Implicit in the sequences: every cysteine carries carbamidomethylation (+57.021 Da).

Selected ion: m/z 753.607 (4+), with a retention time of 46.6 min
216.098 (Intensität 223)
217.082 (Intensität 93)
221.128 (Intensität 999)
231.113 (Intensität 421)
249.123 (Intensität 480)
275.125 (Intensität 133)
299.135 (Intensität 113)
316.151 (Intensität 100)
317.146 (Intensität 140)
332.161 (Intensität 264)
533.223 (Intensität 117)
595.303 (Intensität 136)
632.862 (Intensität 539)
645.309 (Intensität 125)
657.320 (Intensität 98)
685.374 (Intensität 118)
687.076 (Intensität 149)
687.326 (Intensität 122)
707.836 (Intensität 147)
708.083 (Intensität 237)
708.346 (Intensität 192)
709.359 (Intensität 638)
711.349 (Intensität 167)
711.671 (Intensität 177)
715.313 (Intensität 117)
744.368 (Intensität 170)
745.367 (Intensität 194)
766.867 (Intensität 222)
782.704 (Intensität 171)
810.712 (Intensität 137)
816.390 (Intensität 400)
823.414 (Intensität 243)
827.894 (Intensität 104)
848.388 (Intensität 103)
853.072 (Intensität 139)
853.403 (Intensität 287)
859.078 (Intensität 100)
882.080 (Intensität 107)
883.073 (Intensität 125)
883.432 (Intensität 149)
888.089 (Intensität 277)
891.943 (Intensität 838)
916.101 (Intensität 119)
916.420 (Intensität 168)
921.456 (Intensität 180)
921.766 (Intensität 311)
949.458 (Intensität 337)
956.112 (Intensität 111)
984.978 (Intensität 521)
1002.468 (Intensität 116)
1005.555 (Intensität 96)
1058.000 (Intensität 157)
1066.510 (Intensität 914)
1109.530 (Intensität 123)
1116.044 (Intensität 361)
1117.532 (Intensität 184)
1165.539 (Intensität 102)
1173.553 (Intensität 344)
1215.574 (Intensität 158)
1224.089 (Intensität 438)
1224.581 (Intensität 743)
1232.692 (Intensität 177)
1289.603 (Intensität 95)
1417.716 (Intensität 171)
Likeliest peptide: FTTSQTDVYADHLDWHYRQNRTEK, high, 99%
Modified residues: none
Formula: C132H191N39O43
Calculated mass: 3010.3958 Da
Bond coverage: 13 of 23
Measured neutral mass: 3010.399 Da
Residues whose order the peaks leave open: F1-T2, W15-K24
Peaks accounted for:
ion	m/z
internal SQ	216.098
internal TD	217.082
a2	221.128
b2-H2O	231.113
b2	249.123
internal TSQ-H2O	299.135
internal TDV	316.151
internal TSQ	317.146
b3-H2O	332.161
y10++	709.359
y16+++	711.349
y17+++	744.368
y11++	766.867
y18+++	782.704
y19+++	816.390
y12++	823.414
y20+++	859.078
y13-NH3++	883.432
y21+++	888.089
y13++	891.943
y22+++	921.766
y14++	949.458
y15++	984.978
y16-NH3++	1058.000
y16++	1066.510
y17++	1116.044
y18++	1173.553
y19-NH3++	1215.574
y19++	1224.089
y19++ isotope	1224.581
y10	1417.716

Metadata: Source species: Homo sapiens. Experimental condition: strain: U2OS; treatment: untreated; time: 0 h; extract: His10-SUMO-2 conjugate purification (denaturing). The enzyme used for digestion was trypsin. Ions fragmented via HCD.